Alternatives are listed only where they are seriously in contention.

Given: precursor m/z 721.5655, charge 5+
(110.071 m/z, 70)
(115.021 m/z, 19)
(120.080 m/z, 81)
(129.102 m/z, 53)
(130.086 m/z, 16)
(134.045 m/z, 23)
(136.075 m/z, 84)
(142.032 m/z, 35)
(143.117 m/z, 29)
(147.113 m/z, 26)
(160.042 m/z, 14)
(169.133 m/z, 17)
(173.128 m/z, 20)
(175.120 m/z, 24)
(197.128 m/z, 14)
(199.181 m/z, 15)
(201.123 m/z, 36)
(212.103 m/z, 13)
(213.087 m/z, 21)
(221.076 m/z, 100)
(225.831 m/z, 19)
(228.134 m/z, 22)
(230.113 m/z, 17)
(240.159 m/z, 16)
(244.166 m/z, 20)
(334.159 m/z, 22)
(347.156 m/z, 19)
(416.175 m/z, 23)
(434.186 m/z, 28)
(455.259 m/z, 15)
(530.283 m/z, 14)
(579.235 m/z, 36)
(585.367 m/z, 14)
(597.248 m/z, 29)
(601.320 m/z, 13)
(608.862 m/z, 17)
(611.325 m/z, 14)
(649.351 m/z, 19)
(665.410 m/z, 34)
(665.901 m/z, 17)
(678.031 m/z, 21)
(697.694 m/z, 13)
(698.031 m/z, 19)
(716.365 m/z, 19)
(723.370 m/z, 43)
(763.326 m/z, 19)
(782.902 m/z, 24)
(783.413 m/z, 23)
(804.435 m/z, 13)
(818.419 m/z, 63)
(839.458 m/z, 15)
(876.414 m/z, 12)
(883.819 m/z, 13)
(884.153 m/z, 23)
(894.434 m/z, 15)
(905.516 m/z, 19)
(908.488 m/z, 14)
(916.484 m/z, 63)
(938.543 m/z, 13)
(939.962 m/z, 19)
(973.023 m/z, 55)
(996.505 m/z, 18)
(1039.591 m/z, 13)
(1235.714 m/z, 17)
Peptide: AVGNIVTGTDEQTQVVLN[Deamidated]C[Carbamidomethyl]DVLSHFPNLLSHPK
Probability: 0.75
Lower-ranked matches: none of these - 0.25
Observed mass: 3602.791 Da
Fragment ions:
m/z 110.071: immonium H
m/z 120.080: immonium F
m/z 129.102: y1-H2O+
m/z 130.086: y1-NH3+
m/z 143.117: a2+
m/z 147.113: y1+
m/z 228.134: b3+
m/z 244.166: y2+
m/z 455.259: b5+
m/z 697.694: y18+++
m/z 698.031: y18+++ iso1
m/z 905.516: y8+
m/z 939.962: y16++
m/z 996.505: y17++

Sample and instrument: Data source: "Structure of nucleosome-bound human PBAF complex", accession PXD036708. The sample was sourced from Homo sapiens. Experimental condition: strain: Expi293F; material: purified recombinant PBAF complex bound to acetylated nucleosome; treatment: DSS cross-linking with ADP-BeF3. Proteins were subjected to digestion with trypsin. Recorded with HCD fragmentation (instrument: Q Exactive).